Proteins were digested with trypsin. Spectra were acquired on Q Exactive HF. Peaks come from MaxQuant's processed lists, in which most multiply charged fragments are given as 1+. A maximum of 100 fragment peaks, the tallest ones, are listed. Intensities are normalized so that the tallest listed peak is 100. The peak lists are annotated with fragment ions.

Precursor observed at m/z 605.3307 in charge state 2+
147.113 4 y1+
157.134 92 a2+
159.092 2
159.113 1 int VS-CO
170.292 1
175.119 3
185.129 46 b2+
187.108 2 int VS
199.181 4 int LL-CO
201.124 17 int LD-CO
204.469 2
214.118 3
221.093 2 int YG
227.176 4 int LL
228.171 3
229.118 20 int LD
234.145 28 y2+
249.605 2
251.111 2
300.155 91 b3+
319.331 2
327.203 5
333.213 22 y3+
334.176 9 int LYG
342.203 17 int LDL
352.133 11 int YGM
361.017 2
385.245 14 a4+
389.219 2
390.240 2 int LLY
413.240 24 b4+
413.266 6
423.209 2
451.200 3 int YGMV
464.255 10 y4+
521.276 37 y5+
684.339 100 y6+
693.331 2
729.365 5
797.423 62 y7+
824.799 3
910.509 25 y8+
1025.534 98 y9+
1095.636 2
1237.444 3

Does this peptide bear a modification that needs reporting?
The answer is no.

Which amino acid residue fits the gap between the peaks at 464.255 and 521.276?
Taking the difference yields 57.021, in agreement with glycine (G), residue mass 57.021.

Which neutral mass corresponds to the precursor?
It is 1208.647 Da, since (m/z − 1.00728) × 2 gives that value.

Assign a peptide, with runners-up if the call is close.
ALDLLYGMVSK
Match probability: 99%
Alternatives: none

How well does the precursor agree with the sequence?
m/z (calc) = 605.3310; error = -0.5 ppm.

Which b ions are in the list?
b2, b3 and b4.

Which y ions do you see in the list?
y1, y2, y3, y4, y5, y6, y7, y8 and y9.

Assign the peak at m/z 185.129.
Assignment for m/z 185.129: b2+, i.e. the first 2 residues (AL), charge 1+.